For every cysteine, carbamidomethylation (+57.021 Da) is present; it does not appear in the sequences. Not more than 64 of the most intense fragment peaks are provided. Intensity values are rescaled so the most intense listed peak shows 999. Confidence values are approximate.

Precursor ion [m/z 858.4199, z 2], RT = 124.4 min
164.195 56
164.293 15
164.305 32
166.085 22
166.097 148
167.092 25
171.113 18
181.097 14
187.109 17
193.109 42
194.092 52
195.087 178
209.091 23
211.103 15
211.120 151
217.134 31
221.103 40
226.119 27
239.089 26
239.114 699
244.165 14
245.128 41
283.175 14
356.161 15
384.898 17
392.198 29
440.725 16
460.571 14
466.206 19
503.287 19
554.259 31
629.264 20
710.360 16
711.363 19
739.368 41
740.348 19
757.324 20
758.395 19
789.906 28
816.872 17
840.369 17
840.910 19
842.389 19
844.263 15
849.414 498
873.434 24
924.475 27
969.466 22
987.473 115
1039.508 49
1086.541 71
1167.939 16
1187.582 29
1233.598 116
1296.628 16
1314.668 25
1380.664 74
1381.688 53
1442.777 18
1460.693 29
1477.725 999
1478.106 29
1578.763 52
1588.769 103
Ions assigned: a2 at 211.120; internal PF-28 at 217.134; b2-18 at 221.103; internal PQ at 226.119; b2 at 239.114; internal PF at 245.128; internal PFF at 392.198; y4 at 554.259; y5 at 710.360; b6-18 at 711.363; y11^2 at 739.368; y12^2 at 789.906; parent-18^2 at 849.414; y6 at 873.434; y7 at 987.473; y8 at 1086.541; y9 at 1233.598; y10 at 1380.664; y11-17 at 1460.693; y11 at 1477.725; y12 at 1578.763
ID: HTPFFVNYRPQFY, 99%
Mods: none
Formula: C85H110N20O19
Calculated mass: 1714.8256 Da
Share of listed intensity explained: 70%
Bond coverage: 9 of 12
Species: Aquifex aeolicus
Observed mass: 1714.825 Da
Cleavage: one end was not made by the enzyme
Residues whose order the peaks leave open: P10-Y13

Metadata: The sample under study is from Aquifex aeolicus. Peptides were produced with trypsin as the protease. Instrument used: Q Exactive. Fragmentation used: HCD.